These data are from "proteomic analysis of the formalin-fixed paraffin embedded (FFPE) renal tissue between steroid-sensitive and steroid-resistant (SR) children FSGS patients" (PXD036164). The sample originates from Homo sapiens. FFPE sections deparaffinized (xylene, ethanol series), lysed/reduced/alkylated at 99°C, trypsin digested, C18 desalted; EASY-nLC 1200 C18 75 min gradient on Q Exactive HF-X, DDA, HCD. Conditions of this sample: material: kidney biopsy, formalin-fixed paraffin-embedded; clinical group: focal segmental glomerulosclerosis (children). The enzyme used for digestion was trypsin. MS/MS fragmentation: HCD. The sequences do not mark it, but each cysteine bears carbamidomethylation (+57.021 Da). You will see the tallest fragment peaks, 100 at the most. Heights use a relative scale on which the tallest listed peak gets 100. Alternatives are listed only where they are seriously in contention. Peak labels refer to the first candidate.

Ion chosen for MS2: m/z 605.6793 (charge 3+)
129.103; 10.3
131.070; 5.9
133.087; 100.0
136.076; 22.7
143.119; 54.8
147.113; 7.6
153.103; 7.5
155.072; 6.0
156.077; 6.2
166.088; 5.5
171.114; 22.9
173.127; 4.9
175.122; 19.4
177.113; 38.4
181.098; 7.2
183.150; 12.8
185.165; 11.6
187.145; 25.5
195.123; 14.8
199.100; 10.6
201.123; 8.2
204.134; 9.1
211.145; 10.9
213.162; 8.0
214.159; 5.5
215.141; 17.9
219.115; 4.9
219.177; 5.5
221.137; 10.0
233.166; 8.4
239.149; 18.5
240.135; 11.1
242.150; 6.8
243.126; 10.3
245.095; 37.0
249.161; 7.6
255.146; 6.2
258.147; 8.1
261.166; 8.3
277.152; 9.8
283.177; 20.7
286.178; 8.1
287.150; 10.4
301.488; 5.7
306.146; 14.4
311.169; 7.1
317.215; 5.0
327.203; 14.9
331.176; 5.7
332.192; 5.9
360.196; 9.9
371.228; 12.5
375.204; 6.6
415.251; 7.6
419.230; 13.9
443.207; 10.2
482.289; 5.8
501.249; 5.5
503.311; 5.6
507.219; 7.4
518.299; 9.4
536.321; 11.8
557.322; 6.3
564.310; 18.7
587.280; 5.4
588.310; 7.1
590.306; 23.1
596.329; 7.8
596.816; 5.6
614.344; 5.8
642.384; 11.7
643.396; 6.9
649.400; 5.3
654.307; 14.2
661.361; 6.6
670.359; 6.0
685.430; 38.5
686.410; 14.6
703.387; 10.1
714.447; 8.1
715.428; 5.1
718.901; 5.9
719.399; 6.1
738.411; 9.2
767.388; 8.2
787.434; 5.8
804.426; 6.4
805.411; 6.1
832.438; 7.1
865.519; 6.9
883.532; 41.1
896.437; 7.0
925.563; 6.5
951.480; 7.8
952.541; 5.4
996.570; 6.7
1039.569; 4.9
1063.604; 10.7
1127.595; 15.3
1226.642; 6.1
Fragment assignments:
y1: 147.11
y2: 204.13
y3: 317.22
y7: 685.43
y9: 883.53
y11: 1127.60
y11(2+): 564.31
b2: 171.11
b3: 258.15
y1-18: 129.10
y4-17(2+): 201.12
y6-17(2+): 286.18
y9-18: 865.52
b2-18: 153.10
b3-18: 240.14
b4-18: 311.17
a2: 143.12
int. SAF: 306.15
int. ISAF: 419.23
Rank 1: GISAFLVPM[+15.9949]PTPGLTLGK - highly likely
Modifications: oxidation on M9
Bond coverage: 8 of 17
Protein match: Short-chain specific acyl-CoA dehydrogenase, mitochondrial (ACADS, P16219)
Measured neutral mass: 1814.016 Da
Stretches of unproven order: G1-I2, A4-V7, P8-M9, P10-T11, P12-T15